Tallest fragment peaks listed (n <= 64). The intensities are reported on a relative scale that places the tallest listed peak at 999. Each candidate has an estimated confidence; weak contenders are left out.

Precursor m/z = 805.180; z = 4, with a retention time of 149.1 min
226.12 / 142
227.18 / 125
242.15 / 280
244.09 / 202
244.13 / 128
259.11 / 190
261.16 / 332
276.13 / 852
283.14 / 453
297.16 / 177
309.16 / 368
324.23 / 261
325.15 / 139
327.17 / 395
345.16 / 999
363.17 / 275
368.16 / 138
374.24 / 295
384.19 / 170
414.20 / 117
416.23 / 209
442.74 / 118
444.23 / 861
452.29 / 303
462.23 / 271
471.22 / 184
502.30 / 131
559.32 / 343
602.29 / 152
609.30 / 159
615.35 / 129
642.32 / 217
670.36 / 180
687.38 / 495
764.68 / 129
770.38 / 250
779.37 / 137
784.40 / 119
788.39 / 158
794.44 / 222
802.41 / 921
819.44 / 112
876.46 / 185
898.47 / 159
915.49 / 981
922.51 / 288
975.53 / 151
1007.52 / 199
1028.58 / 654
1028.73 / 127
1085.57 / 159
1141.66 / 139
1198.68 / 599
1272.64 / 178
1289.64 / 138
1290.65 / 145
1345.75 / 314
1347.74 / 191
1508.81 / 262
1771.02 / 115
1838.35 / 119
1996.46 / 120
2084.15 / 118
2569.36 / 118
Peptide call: FQSVPTQPGQTSPLLQYFGILLDQGQLNK
How sure: 99%
Mods: none
Monoisotopic mass: 3216.6819 Da
Matched intensity: 78%
Backbone bonds with an ion: 16 of 28
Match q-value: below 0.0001
Measured neutral mass: 3216.691 Da
Order not fixed by the main ion series: F1-Q2, P5-Q7, P8-Q16, N28-K29
Peak assignments: 345.16 (b3-H2O), 915.49 (y8), 802.41 (y7), 444.23 (b4-H2O), 276.13 (b2), 1028.58 (y9), 1198.68 (y11), 687.38 (y6), 283.14 (int(QPG)), 327.17 (int(PTQ)), 309.16 (int(PTQ-H2O)), 559.32 (y5), 261.16 (y2), 1345.75 (y12), 452.29 (int(PLLQ)), 374.24 (y3), 242.15 (int(LQ)), 363.17 (b3), 462.23 (b4), 1508.81 (y13), 324.23 (int(PLL)), 770.38 (b7-H2O), 642.32 (b6-H2O), 244.09 (int(DQ)), 259.11 (b2-NH3), 471.22 (int(PGQTS)), 670.36 (y6-NH3), 384.19 (int(TQPG)), 609.30 (int(PTQPGQ)), 898.47 (y8-NH3), 788.39 (b7), 226.12 (int(QP)), 1141.66 (y10), 368.16 (int(YFG)), 502.30 (y4), 615.35 (int(PLLQY)), 244.13 (y2-NH3), 227.18 (int(LL)), 784.40 (y7-H2O), 414.20 (int(QTSP))

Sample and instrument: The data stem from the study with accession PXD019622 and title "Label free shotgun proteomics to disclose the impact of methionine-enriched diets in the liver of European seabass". Species: Dicentrarchus labrax. The sample: material: liver; time: 85 days of feeding. Proteolysis: trypsin. The mass spectrometer used for acquisition was Q Exactive.